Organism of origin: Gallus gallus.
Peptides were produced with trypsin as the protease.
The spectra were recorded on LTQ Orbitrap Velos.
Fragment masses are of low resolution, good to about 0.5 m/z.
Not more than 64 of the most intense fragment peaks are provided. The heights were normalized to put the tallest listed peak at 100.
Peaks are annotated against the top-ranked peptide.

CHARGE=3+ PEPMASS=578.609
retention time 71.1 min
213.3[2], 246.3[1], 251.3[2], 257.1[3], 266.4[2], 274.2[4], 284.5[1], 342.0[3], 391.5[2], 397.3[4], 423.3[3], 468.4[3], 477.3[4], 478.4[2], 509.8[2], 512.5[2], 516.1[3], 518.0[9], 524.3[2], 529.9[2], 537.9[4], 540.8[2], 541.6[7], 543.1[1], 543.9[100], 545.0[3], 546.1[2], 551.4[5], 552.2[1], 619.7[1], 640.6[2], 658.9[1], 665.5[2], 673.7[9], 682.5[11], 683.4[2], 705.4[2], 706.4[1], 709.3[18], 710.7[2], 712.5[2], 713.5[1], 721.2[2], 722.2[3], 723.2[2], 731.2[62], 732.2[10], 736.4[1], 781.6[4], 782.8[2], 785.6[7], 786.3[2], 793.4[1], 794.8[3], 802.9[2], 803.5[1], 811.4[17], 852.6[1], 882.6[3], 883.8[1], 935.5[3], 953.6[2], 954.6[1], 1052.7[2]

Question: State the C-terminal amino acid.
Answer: Residue: lysine (K).

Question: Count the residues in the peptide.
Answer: Residue count: 15.

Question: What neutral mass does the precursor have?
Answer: Using (m/z − 1.00728) × 3, the mass is 1732.805 Da.

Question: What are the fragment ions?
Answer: [(397.3, "y3 +IHK"), (512.5, "y4 +D"), (682.5, "y6 +LG"), (781.6, "y7 +V"), (882.6, "y8 +T"), (673.7, "y12(2+)"), (731.2, "y13(2+) +D"), (274.2, "b2 +LC[Carbamidomethyl]"), (705.4, "b6"), (953.6, "b8 +FT"), (477.3, "b8(2+)"), (551.4, "y5-H2O"), (935.5, "b8-H2O"), (468.4, "b8-H2O(2+)"), (518.0, "b9-H2O(2+)"), (552.2, "y5-H2O M+1"), (683.4, "y6 M+1"), (706.4, "b6 M+1"), (883.8, "y8 M+1"), (954.6, "b8 M+1")]

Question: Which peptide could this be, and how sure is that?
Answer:
1. LC[Carbamidomethyl]DSNDFTVLGDIHK (99%)

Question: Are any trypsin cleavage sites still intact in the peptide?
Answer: No site was missed.